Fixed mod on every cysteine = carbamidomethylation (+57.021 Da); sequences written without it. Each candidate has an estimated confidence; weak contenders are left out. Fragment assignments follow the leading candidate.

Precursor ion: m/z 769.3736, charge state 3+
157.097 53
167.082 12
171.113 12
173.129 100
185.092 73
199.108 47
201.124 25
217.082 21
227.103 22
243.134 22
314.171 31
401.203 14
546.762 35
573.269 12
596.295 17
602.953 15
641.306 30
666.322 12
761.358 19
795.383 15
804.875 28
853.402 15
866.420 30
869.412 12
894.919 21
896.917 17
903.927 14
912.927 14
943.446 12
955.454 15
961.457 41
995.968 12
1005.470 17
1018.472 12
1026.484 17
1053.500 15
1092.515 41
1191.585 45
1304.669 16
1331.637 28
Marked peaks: 173.129 a2, 185.092 int(PS), 157.097 int(PS-28), 199.108 y2-18, 961.457 y20^2, 314.171 y3, 1331.637 y14, 201.124 b2, 1026.484 y11, 1053.500 y22^2, 955.454 y10, 912.927 y19^2, 903.927 y19-18^2, 401.203 y4, 995.968 y21-18^2, 869.412 y18^2, 167.082 int(PS-18), 573.269 y12-18^2, 666.322 y14^2
Match: SIPSPSSAFTPAHAATSSHASPTP, 0.90
Mods: none
Monoisotopic mass: 2305.0975 Da
Error: +0.6 ppm
Explained intensity: 54%
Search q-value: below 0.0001
Protein match: PDZ and LIM domain protein 5 (Pdlim5, Q8CI51)
Residues the ladder does not order: S1-I2, P3-S4, S7-T10, P11-H13, A15-A20, P22-P24

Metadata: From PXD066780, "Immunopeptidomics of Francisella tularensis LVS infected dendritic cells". Sample preparation did not include digestion with a protease. The peptides were measured on Q Exactive.